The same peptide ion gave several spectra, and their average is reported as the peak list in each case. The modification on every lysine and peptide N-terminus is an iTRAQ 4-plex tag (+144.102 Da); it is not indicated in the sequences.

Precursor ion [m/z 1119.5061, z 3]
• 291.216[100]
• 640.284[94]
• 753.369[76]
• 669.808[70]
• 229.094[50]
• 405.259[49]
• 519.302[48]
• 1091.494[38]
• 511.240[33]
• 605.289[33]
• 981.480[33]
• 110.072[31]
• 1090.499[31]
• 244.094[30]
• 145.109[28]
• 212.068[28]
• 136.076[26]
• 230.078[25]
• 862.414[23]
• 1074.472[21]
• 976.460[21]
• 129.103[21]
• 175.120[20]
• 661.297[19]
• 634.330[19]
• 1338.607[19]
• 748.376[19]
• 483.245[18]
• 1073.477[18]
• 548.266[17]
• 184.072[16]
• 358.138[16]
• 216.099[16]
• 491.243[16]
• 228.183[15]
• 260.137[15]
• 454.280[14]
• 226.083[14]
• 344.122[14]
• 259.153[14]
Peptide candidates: {"DNHEILDNNEIMNNNENVNNNNDNNK": "firm, 99%"}
Elemental formula: C127[13C]6H210N44[15N]2O54S
Theoretical neutral mass: 3355.4963 Da
Bonds covered: 16 of 25
Order not fixed by the main ion series: N2-H3, L6-D7, I11-V18
Fragment ions: 110.072 = immonium H; 145.109 = cleaved tag; 216.099 = int NE-CO; 226.083 = int NE-H2O; 229.094 = int NN; 230.078 = int DN; 244.094 = int NE; 260.137 = b_1; 291.216 = y_1; 344.122 = int DNN; 358.138 = int NNE; 405.259 = y_2; 483.245 = a_3; 491.243 = b_7^2; 511.240 = b_3; 519.302 = y_3; 548.266 = b_8^2; 605.289 = b_9^2; 634.330 = y_4; 640.284 = b_4; 661.297 = b_10-NH3^2; 669.808 = b_10^2; 748.376 = y_5; 753.369 = b_5; 862.414 = y_6; 976.460 = y_7; 981.480 = b_7; 1073.477 = y_8-NH3; 1074.472 = y_8-NH3 M+1; 1090.499 = y_8; 1091.494 = y_8 M+1; 1338.607 = b_10

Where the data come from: The specimen is from Plasmodium falciparum. The experiment used HCD for fragmentation.